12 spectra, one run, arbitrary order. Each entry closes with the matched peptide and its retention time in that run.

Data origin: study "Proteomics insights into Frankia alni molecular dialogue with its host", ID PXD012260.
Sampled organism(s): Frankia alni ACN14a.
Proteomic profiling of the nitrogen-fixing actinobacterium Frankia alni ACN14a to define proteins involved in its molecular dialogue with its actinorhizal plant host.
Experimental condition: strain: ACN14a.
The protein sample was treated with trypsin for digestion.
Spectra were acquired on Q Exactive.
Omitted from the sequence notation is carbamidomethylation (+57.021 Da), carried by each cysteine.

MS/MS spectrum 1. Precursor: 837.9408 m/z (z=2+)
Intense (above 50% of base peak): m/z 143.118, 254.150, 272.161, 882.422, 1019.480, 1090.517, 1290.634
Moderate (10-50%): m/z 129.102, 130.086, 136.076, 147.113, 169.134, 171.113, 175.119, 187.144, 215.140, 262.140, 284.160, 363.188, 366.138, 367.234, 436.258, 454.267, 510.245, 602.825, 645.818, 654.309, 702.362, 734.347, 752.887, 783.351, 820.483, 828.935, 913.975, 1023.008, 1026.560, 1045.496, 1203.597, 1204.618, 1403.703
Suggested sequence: GITISIAHVEYQTDK
Estimated confidence: almost certain
Labelled peaks: 129.102 [y1-H2O] | 130.086 [y1-NH3] | 136.076 [Y immonium] | 143.118 [a2] | 147.113 [y1] | 171.113 [b2] | 187.144 [IT-CO internal] | 215.140 [IT internal] | 254.150 [b3-H2O] | 262.140 [y2] | 272.161 [b3] | 363.188 [y3] | 367.234 [b4-H2O] | 454.267 [b5-H2O] | 510.245 [y8(2+)] | 645.818 [y11(2+)] | 654.309 [y5] | 702.362 [y12(2+)] | 752.887 [y13(2+)] | 783.351 [y6] | 828.935 [precursor-H2O(2+)] | 882.422 [y7] | 1019.480 [y8] | 1090.517 [y9] | 1203.597 [y10] | 1290.634 [y11]
tR = 42.3 min

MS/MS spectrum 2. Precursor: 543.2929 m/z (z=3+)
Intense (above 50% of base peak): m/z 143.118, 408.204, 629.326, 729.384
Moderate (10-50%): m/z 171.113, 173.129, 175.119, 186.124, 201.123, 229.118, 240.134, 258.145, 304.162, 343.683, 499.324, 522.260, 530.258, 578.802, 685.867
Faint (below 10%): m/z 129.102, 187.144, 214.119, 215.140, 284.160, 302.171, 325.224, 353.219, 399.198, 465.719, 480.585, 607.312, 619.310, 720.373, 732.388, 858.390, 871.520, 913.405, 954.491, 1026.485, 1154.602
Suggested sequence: GLSITLIDERPEER
Estimated confidence: almost certain
Labelled peaks: 143.118 [a2] | 171.113 [b2] | 173.129 [LS-CO internal] | 175.119 [y1] | 187.144 [IT-CO internal] | 201.123 [LS internal] | 215.140 [IT internal] | 229.118 [ID internal] | 240.134 [b3-H2O] | 258.145 [b3] | 284.160 [SIT-H2O internal] | 302.171 [SIT internal] | 304.162 [y2] | 343.683 [y5(2+)] | 353.219 [b4-H2O] | 399.198 [y6-H2O(2+)] | 408.204 [y6(2+)] | 465.719 [y7(2+)] | 522.260 [y8(2+)] | 530.258 [y4] | 578.802 [y9(2+)] | 629.326 [y10(2+)] | 685.867 [y11(2+)] | 720.373 [y12-H2O(2+)] | 729.384 [y12(2+)] | 913.405 [y7-NH3] | 1026.485 [y8-NH3]
tR = 43.9 min

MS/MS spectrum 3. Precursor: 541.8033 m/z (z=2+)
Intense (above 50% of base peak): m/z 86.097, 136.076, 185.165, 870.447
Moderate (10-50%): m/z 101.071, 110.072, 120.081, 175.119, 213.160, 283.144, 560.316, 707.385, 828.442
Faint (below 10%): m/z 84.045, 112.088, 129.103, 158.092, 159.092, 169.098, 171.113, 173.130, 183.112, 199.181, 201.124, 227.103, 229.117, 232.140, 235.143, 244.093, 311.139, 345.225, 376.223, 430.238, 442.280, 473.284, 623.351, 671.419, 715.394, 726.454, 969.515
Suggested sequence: LVYFSQAVR
Estimated confidence: almost certain
Labelled peaks: 84.045 [Q-NH3 immonium] | 86.097 [L/I immonium] | 101.071 [Q immonium] | 112.088 [R-NH3 immonium] | 120.081 [F immonium] | 136.076 [Y immonium] | 158.092 [y1-NH3] | 171.113 [AV internal] | 175.119 [y1] | 185.165 [a2] | 213.160 [b2] | 283.144 [YF-CO internal] | 311.139 [YF internal] | 345.225 [y3] | 376.223 [b3] | 473.284 [y4] | 560.316 [y5] | 707.385 [y6] | 870.447 [y7] | 969.515 [y8]
tR = 40.8 min

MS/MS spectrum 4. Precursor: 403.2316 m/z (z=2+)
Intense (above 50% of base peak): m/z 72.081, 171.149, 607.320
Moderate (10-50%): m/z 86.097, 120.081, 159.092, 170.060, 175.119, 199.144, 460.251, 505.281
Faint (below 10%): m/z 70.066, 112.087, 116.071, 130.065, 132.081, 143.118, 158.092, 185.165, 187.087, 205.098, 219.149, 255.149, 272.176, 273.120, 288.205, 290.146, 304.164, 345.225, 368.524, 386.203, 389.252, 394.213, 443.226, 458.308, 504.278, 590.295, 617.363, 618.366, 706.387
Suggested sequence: VVFGLDR
Estimated confidence: almost certain
Labelled peaks: 72.081 [V immonium] | 86.097 [L/I immonium] | 112.087 [R-NH3 immonium] | 120.081 [F immonium] | 158.092 [y1-NH3] | 171.149 [a2] | 175.119 [y1] | 199.144 [b2] | 205.098 [FG internal] | 273.120 [y2-NH3] | 290.146 [y2] | 304.164 [y5(2+)] | 386.203 [y3-NH3] | 443.226 [y4-NH3] | 460.251 [y4] | 590.295 [y5-NH3] | 607.320 [y5] | 706.387 [y6]
tR = 39.3 min

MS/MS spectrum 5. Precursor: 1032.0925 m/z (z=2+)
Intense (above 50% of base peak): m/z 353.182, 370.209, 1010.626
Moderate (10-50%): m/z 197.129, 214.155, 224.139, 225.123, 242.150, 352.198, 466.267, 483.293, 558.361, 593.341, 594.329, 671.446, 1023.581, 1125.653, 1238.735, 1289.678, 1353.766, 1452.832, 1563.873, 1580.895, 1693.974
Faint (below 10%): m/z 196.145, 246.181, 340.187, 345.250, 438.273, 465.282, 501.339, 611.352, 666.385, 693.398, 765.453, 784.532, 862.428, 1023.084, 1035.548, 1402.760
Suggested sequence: QIQLQVDLDPELLGGVVVK
Estimated confidence: almost certain
Labelled peaks: 214.155 [a2] | 224.139 [b2-H2O] | 225.123 [b2-NH3] | 242.150 [b2] | 246.181 [y2] | 340.187 [PEL internal] | 345.250 [y3] | 352.198 [b3-H2O] | 353.182 [b3-NH3] | 370.209 [b3] | 465.282 [b4-H2O] | 466.267 [b4-NH3] | 483.293 [b4] | 501.339 [y5] | 558.361 [y6] | 593.341 [b5-H2O] | 594.329 [b5-NH3] | 611.352 [b5] | 671.446 [y7] | 693.398 [b6-NH3] | 784.532 [y8] | 1010.626 [y10] | 1023.084 [precursor-H2O(2+)] | 1023.581 [precursor-NH3(2+)] | 1035.548 [b9-H2O] | 1125.653 [y11] | 1238.735 [y12] | 1353.766 [y13] | 1452.832 [y14] | 1563.873 [y15-NH3] | 1580.895 [y15] | 1693.974 [y16]
tR = 59.0 min

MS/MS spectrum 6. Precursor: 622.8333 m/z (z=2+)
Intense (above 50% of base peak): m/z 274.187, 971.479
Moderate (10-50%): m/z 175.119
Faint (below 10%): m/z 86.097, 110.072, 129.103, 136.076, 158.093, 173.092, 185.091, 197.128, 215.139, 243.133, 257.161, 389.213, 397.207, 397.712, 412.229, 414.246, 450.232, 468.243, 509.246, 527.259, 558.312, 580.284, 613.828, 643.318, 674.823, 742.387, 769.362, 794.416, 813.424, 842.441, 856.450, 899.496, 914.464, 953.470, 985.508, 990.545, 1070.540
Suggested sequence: ELATAVRDDVR
Estimated confidence: almost certain
Labelled peaks: 86.097 [L/I immonium] | 158.093 [y1-NH3] | 173.092 [AT internal] | 175.119 [y1] | 215.139 [a2] | 243.133 [b2] | 257.161 [y2-NH3] | 274.187 [y2] | 389.213 [y3] | 397.207 [b4-H2O] | 468.243 [b5-H2O] | 527.259 [b10-NH3(2+)] | 558.312 [y10(2+)] | 613.828 [precursor-H2O(2+)] | 643.318 [y5-NH3] | 742.387 [y6-NH3] | 813.424 [y7-NH3] | 856.450 [b8] | 914.464 [y8-NH3] | 953.470 [b9-H2O] | 971.479 [b9] | 985.508 [y9-NH3] | 1070.540 [b10]
tR = 24.7 min

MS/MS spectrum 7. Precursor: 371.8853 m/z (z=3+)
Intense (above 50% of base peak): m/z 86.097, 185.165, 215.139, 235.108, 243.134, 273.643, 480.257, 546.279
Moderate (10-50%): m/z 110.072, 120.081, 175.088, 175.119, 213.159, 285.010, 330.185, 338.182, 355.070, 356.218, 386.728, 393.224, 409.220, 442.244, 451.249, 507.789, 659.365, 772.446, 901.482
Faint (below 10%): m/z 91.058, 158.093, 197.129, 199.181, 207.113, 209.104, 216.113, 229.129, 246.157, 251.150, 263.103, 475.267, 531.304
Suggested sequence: VLELIHAYR
Estimated confidence: almost certain
Labelled peaks: 86.097 [L/I immonium] | 110.072 [H immonium] | 158.093 [y1-NH3] | 175.119 [y1] | 185.165 [a2] | 207.113 [AY-CO internal] | 209.104 [HA internal] | 213.159 [b2] | 215.139 [LE-CO internal] | 235.108 [AY internal] | 243.134 [LE internal] | 251.150 [IH internal] | 273.643 [y4(2+)] | 330.185 [y5(2+)] | 338.182 [y2] | 356.218 [LEL internal] | 386.728 [y6(2+)] | 409.220 [y3] | 442.244 [y7-H2O(2+)] | 451.249 [y7(2+)] | 507.789 [y8(2+)] | 546.279 [y4] | 659.365 [y5] | 772.446 [y6] | 901.482 [y7]
tR = 38.7 min

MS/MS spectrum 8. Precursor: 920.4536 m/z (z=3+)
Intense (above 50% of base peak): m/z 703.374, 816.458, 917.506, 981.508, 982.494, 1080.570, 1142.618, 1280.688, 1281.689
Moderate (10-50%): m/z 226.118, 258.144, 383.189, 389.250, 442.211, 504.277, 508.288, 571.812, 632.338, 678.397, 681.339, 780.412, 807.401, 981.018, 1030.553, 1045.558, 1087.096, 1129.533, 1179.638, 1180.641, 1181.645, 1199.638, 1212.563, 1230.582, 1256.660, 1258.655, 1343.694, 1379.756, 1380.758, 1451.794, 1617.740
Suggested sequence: MEIGLHVSDFTWSGGPQTLAQDLTR
Estimated confidence: almost certain
Labelled peaks: 226.118 [PQ internal] | 389.250 [y3] | 504.277 [y4] | 571.812 [y10(2+)] | 632.338 [y5] | 681.339 [b6] | 703.374 [y6] | 780.412 [b7] | 807.401 [y15-NH3(2+)] | 816.458 [y7] | 917.506 [y8] | 1045.558 [y9] | 1129.533 [b10] | 1142.618 [y10] | 1199.638 [y11] | 1212.563 [b11-H2O] | 1230.582 [b11] | 1256.660 [y12] | 1343.694 [y13] | 1617.740 [b15]
tR = 57.6 min

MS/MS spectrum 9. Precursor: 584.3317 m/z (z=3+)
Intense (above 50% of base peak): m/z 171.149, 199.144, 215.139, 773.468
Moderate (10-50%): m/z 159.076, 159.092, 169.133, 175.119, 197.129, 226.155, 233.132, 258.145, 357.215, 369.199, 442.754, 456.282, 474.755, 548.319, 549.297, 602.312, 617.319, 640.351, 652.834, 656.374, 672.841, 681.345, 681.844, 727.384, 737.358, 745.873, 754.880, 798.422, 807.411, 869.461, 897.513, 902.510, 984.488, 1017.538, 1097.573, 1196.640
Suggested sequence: VVTGVVVLDAASGTLHGR
Estimated confidence: almost certain
Labelled peaks: 159.076 [TG internal] | 171.149 [a2] | 175.119 [y1] | 197.129 [TL-H2O internal] | 199.144 [b2] | 215.139 [TL internal] | 233.132 [y4-NH3(2+)] | 258.145 [VTG internal] | 357.215 [b4] | 369.199 [y3] | 456.282 [b5] | 640.351 [y6] | 727.384 [y7] | 798.422 [y8] | 869.461 [y9] | 984.488 [y10] | 1097.573 [y11] | 1196.640 [y12]
Probable second peptide in the scan: EIFGTWDEPKPYIR/3 at m/z 584.30, with 548.319 [y4] | 773.468 [y6] | 902.510 [y7] | 1017.538 [y8]
tR = 48.8 min

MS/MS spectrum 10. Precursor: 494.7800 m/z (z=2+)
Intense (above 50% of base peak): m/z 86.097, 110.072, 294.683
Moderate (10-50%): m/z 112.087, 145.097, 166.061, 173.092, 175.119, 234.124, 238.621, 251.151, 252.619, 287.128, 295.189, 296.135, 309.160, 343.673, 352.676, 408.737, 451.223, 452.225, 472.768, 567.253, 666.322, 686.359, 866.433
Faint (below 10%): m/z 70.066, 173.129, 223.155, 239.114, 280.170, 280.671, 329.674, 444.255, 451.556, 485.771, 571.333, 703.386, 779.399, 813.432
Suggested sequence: TALDGSLRR
Estimated confidence: almost certain
Labelled peaks: 86.097 [L/I immonium] | 112.087 [R-NH3 immonium] | 145.097 [a2] | 173.092 [b2] | 175.119 [y1] | 294.683 [y5(2+)] | 408.737 [y7(2+)] | 444.255 [y8(2+)] | 485.771 [precursor-H2O(2+)] | 571.333 [y5-NH3] | 686.359 [y6-NH3] | 703.386 [y6]
Probable second peptide in the scan: IHGATHSLVDYNR/3 at m/z 494.92, with 251.151 [b2] | 452.225 [y3] | 567.253 [y4] | 666.322 [y5] | 866.433 [y7]
tR = 19.3 min

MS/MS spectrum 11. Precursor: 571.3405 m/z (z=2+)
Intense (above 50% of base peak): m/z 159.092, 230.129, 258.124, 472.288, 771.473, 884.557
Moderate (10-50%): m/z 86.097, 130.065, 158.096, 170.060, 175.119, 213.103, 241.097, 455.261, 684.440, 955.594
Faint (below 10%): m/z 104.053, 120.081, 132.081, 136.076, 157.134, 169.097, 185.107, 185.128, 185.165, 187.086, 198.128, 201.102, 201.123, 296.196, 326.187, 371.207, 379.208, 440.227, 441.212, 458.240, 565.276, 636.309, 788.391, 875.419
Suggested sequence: WAISLVPTVR
Estimated confidence: almost certain
Labelled peaks: 86.097 [L/I immonium] | 157.134 [AI-CO internal] | 159.092 [W immonium] | 175.119 [y1] | 185.128 [AI internal] | 201.123 [IS internal] | 230.129 [a2] | 258.124 [b2] | 371.207 [b3] | 440.227 [b4-H2O] | 455.261 [y4-NH3] | 458.240 [b4] | 472.288 [y4] | 684.440 [y6] | 771.473 [y7] | 884.557 [y8] | 955.594 [y9]
tR = 55.2 min

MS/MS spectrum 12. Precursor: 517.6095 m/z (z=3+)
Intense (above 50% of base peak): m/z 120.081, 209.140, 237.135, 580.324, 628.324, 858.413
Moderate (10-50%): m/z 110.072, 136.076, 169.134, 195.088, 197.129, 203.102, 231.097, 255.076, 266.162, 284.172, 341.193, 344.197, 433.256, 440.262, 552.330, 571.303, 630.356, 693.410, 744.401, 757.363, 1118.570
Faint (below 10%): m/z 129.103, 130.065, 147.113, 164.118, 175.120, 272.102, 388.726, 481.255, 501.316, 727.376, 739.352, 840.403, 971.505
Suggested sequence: HVPVFITEGMVGHK
Estimated confidence: almost certain
Labelled peaks: 110.072 [H immonium] | 120.081 [F immonium] | 129.103 [y1-H2O] | 147.113 [y1] | 169.134 [VP-CO internal] | 195.088 [GH internal] | 197.129 [VP internal] | 203.102 [TE-CO internal] | 209.140 [a2] | 231.097 [TE internal] | 237.135 [b2] | 266.162 [y2-H2O] | 284.172 [y2] | 341.193 [y3] | 344.197 [PVF internal] | 388.726 [b7-H2O(2+)] | 433.256 [b4] | 440.262 [y4] | 552.330 [a5] | 571.303 [y5] | 580.324 [b5] | 628.324 [y6] | 693.410 [b6] | 739.352 [y7-H2O] | 757.363 [y7] | 840.403 [y8-H2O] | 858.413 [y8] | 971.505 [y9] | 1118.570 [y10]
tR = 36.5 min